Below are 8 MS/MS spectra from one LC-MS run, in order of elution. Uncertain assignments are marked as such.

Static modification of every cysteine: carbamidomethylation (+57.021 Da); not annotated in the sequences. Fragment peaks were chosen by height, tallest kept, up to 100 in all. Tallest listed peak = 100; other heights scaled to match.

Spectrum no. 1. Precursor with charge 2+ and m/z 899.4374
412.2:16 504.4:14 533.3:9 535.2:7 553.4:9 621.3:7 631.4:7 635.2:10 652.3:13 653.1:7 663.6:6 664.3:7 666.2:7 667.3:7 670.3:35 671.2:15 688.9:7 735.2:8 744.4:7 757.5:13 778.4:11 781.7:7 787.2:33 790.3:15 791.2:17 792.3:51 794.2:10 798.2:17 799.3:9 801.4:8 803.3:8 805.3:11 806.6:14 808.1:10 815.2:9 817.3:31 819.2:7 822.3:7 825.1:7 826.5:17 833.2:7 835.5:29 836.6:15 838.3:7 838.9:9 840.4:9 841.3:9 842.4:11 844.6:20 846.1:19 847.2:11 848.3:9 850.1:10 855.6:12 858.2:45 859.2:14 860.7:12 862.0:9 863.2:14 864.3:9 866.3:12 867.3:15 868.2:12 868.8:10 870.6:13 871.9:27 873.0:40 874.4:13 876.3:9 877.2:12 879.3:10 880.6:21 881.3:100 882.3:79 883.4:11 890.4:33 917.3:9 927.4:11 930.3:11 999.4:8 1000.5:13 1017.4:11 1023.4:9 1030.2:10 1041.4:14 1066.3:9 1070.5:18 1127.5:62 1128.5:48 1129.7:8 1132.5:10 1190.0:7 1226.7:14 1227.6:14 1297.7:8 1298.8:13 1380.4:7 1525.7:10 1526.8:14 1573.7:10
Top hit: SHSSTAVGAELSHNFPR as its M+1 isotope (secure, 99%)
Modified residues: none; Molecular formula: C76H117N25O26; Calculated mass: 1795.8602 Da; Stretches of unproven order: S1-H2, S3-T5, N14-F15, P16-R17
Explained peaks: 533.3 = y4, 652.3 = y5-H2O or b7-H2O, 670.3 = y5, 671.2 = y5 13C, 757.5 = y6, 787.2 = y15^2, 798.2 = b9, 799.3 = b9 13C, 927.4 = b10, 999.4 = y8, 1070.5 = y9, 1127.5 = y10, 1128.5 = y10 13C, 1226.7 = y11, 1227.6 = y11 13C, 1297.7 = y12, 1525.7 = b15

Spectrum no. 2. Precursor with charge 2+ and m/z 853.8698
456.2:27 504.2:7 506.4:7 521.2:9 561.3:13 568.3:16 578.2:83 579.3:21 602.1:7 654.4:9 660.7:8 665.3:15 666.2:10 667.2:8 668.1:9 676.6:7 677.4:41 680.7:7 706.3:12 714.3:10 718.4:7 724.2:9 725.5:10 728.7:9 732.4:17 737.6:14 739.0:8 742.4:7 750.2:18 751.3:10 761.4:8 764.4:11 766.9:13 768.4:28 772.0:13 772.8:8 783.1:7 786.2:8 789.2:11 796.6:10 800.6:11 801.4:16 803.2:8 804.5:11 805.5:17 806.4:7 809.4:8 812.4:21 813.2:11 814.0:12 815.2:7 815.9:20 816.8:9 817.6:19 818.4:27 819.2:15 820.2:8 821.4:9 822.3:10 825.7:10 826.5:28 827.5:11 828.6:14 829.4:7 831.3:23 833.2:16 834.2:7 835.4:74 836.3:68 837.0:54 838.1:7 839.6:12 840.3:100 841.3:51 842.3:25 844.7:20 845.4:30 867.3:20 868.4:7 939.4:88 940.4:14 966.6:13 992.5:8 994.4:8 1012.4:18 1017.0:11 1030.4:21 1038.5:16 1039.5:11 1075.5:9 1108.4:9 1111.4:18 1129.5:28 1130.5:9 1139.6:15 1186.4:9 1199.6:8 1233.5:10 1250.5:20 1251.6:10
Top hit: YSN(deam)SDTVVYVGCGER (probable, 95%)
Modified residues: deamidation on N3; Molecular formula: C71H107N19O28S; Calculated mass: 1705.7254 Da; Stretches of unproven order: Y1-D5, C12-R15
Explained peaks: 504.2 = y4-NH3, 521.2 = y4, 568.3 = b5, 578.2 = y5, 579.3 = y5 13C, 677.4 = y6, 750.2 = b7-H2O, 751.3 = b7-H2O 13C, 822.3 = y7-H2O, 840.3 = y7, 841.3 = y7 13C, 867.3 = b8, 868.4 = b8 13C, 939.4 = y8, 940.4 = y8 13C, 1012.4 = b9-H2O, 1030.4 = b9, 1038.5 = y9, 1039.5 = y9 13C, 1129.5 = b10, 1130.5 = b10 13C, 1139.6 = y10, 1186.4 = b11

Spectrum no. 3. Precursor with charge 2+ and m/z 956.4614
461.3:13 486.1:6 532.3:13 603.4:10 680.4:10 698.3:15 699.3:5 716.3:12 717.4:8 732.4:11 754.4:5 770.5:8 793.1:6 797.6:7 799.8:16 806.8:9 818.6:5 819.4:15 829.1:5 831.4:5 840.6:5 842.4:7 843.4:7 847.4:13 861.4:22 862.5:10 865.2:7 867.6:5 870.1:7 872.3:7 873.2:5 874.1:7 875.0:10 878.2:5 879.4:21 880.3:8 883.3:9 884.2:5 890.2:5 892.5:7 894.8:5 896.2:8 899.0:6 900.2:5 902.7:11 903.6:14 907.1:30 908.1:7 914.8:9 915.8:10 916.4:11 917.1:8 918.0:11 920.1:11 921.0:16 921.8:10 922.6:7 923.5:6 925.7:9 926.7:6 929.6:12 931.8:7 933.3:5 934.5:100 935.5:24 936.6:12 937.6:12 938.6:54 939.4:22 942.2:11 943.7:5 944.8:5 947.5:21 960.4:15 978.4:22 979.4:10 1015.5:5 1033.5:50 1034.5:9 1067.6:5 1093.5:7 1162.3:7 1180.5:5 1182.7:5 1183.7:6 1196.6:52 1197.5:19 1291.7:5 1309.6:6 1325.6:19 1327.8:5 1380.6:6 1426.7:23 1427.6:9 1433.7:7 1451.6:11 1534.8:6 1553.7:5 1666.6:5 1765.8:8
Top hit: TAEALTEYVN(deam)SEAATNVK (secure, 99%)
Modified residues: deamidation on N10; Molecular formula: C81H130N20O33; Calculated mass: 1910.9109 Da; Stretches of unproven order: T1-A4, T15-N16
Explained peaks: 461.3 = y4, 486.1 = b5, 532.3 = y5, 603.4 = y6, 698.3 = b7-H2O, 716.3 = b7, 732.4 = y7, 770.5 = y14^2, 819.4 = y8, 861.4 = b8-H2O, 862.5 = b8-H2O 13C, 879.4 = b8, 880.3 = b8 13C, 916.4 = y9-H2O, 934.5 = y9, 935.5 = y9 13C, 947.5 = precursor-H2O^2, 960.4 = b9-H2O, 978.4 = b9, 979.4 = b9 13C, 1015.5 = y10-H2O, 1033.5 = y10, 1034.5 = y10 13C, 1093.5 = b10, 1180.5 = b11, 1196.6 = y11, 1197.5 = y11 13C, 1291.7 = b12-H2O, 1309.6 = b12, 1325.6 = y12, 1380.6 = b13, 1426.7 = y13, 1427.6 = y13 13C, 1433.7 = b14-H2O, 1451.6 = b14, 1534.8 = b15-H2O, 1666.6 = b16, 1765.8 = b17

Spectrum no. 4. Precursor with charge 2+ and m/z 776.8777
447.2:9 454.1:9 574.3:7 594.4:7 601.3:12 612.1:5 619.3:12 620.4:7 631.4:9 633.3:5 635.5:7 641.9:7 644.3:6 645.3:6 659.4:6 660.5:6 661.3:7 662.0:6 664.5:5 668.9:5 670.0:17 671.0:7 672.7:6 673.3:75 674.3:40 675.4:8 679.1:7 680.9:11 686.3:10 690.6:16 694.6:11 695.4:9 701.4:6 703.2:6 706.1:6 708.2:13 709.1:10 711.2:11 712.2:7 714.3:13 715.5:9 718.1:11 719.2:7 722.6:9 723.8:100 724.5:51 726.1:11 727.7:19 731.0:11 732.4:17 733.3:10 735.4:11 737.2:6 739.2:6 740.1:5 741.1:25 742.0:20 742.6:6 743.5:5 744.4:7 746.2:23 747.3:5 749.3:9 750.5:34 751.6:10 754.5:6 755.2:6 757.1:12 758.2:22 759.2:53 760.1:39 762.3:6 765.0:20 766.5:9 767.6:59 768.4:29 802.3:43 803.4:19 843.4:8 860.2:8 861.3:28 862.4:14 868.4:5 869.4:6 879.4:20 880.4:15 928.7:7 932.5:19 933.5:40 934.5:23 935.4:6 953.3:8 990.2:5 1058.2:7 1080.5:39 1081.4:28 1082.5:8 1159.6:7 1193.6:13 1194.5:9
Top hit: ATSVLFMEPEGSQR as its M+1 isotope (secure, 99%)
Modified residues: none; Molecular formula: C66H106N18O23S; Calculated mass: 1550.7399 Da; Stretches of unproven order: T2-V4, P9-E10, G11-R14
Explained peaks: 447.2 = y4, 601.3 = b6-H2O, 619.3 = b6, 673.3 = y6, 674.3 = y6 13C, 732.4 = b7-H2O, 733.3 = b7-H2O 13C, 741.1 = y13^2, 750.5 = b7, 751.6 = b7 13C, 767.6 = precursor-H2O^2, 802.3 = y7, 803.4 = y7 13C, 861.3 = b8-H2O, 862.4 = b8-H2O 13C, 879.4 = b8, 933.5 = y8, 934.5 = y8 13C, 1080.5 = y9, 1081.4 = y9 13C, 1193.6 = y10, 1194.5 = y10 13C

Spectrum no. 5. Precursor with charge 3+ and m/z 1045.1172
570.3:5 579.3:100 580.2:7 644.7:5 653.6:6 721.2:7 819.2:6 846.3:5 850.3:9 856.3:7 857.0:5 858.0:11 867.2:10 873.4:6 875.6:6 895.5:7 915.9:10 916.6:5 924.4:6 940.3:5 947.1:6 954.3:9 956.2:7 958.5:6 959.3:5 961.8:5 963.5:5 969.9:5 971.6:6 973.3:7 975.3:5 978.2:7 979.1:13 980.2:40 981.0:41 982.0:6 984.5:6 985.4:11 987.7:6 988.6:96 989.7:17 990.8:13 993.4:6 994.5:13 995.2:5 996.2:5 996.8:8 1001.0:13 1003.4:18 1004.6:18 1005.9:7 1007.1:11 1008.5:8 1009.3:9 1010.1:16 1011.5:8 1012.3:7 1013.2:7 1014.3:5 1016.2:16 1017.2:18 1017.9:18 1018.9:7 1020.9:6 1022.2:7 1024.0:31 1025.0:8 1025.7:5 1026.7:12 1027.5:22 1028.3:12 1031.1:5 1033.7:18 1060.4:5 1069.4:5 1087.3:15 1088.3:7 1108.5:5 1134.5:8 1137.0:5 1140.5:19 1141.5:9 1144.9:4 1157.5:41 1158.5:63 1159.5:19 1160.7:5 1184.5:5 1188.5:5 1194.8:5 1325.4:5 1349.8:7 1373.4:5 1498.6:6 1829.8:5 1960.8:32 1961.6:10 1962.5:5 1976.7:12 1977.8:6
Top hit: LGLSIDEDDEAPENDTDM(ox)PPLEDDAGESK (probable, 90%)
Modified residues: oxidation on M18; Molecular formula: C127H197N31O59S; Calculated mass: 3132.3089 Da; Stretches of unproven order: L1-I5, D6-D9, P12-E13, D15-T16, D23-K29
Explained peaks: 579.3 = y11^2, 721.2 = y7, 850.3 = y8, 858.0 = b16^2, 875.6 = y16^2, 915.9 = b17^2, 958.5 = b9, 963.5 = y9, 980.2 = b18-H2O^2, 988.6 = y18^2, 1024.0 = y19^2, 1060.4 = y10, 1069.4 = b10-H2O, 1087.3 = b10, 1140.5 = b11-H2O or y11-NH3, 1157.5 = y11, 1158.5 = b11, 1159.5 = b11 13C, 1325.4 = y24^2, 1498.6 = b14, 1829.8 = b17, 1976.7 = b18, 1977.8 = b18 13C

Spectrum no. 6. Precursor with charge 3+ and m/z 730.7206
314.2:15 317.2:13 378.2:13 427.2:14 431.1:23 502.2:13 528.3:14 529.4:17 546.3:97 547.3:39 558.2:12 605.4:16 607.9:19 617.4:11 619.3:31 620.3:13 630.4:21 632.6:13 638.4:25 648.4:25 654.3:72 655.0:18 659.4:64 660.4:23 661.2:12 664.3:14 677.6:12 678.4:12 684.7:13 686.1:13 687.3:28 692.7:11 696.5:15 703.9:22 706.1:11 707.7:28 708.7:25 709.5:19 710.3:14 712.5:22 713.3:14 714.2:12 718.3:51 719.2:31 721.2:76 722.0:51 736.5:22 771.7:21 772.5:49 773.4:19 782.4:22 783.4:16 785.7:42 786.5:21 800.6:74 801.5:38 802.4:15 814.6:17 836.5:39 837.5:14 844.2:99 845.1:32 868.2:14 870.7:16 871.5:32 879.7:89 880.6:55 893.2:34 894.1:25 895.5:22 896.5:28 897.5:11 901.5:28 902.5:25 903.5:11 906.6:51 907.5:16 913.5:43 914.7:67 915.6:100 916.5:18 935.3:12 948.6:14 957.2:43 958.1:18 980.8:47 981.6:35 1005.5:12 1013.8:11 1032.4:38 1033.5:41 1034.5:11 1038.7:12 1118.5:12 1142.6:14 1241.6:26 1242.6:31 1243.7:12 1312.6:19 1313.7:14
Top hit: QVVQSPENDIVYVVGIAGSSK as its M+1 isotope (probable, 85%)
Modified residues: none; Molecular formula: C96H157N25O33; Calculated mass: 2188.1376 Da; Stretches of unproven order: Q1-Q4, S5-N8, D9-V11, Y12-V13, I16-A17, S19-K21
Explained peaks: 378.2 = y4, 605.4 = b11^2, 619.3 = y7, 620.3 = y7 13C, 654.3 = y13^2, 718.3 = y8, 719.2 = y8 13C, 736.5 = b13^2, 814.6 = b15^2, 868.2 = y17^2, 906.6 = b17^2, 935.3 = b18^2

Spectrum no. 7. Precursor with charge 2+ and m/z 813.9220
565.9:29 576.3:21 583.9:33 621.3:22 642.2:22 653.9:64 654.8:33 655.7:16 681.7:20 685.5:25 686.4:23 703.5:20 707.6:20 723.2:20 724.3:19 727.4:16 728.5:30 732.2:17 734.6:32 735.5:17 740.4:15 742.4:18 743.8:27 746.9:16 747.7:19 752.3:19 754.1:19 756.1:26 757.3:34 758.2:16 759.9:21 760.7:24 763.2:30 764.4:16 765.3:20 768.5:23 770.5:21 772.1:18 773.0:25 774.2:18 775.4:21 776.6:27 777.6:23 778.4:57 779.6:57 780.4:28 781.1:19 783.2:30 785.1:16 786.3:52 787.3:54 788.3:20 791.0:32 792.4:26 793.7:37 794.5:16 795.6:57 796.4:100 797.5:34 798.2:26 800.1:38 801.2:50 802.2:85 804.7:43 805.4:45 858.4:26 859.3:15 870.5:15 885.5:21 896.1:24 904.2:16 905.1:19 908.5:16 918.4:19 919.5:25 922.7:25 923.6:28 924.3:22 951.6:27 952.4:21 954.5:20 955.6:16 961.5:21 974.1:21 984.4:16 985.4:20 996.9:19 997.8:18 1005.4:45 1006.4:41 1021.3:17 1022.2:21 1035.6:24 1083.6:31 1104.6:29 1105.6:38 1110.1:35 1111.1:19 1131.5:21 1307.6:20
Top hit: GFGFIVFTDPAVAER as its M+1 isotope (outside chance, 35%)
Explained peaks: 621.3 = b6, 642.2 = y6, 757.3 = y7, 758.2 = y7 13C, 768.5 = b7, 804.7 = precursor-H2O^2, 858.4 = y8, 859.3 = y8 13C, 984.4 = b9, 1005.4 = y9, 1104.6 = y10

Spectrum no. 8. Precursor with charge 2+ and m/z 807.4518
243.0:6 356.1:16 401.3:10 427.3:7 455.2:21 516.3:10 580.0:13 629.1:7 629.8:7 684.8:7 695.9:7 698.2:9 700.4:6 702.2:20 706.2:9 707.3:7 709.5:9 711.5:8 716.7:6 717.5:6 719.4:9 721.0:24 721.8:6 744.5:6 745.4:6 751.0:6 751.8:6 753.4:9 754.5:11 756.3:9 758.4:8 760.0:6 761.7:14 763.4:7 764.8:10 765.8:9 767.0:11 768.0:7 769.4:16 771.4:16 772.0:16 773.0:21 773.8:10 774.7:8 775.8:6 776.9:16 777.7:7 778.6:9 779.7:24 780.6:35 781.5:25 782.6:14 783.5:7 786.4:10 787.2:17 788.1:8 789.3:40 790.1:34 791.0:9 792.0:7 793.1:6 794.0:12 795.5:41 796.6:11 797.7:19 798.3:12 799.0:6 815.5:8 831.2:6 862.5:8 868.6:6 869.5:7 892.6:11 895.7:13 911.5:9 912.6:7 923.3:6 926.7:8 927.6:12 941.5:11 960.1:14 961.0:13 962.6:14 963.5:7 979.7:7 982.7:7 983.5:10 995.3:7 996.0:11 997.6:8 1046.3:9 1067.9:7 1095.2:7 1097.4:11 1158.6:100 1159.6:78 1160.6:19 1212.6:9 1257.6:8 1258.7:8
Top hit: LEIVPVFISVDPER as its M+1 isotope (secure, 99%)
Modified residues: none; Molecular formula: C75H121N17O22; Calculated mass: 1611.8872 Da; Stretches of unproven order: L1-E2, P5-V6, S9-V10, P12-R14
Explained peaks: 243.0 = b2, 356.1 = b3, 401.3 = y3, 427.3 = a4, 455.2 = b4, 516.3 = y4, 580.0 = y10^2, 702.2 = y6, 815.5 = y7, 911.5 = b8, 962.6 = y8, 963.5 = y8 13C, 1158.6 = y10, 1159.6 = y10 13C, 1212.6 = b11, 1257.6 = y11, 1258.7 = y11 13C

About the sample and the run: Only two runs are present: one labelled as a control and one labelled 'PDSSalt', probably a salt treatment or a different sample type. The peptides result from digestion with trypsin. Fragmentation = CID. Fragment masses are of low resolution, good to about 0.5 m/z.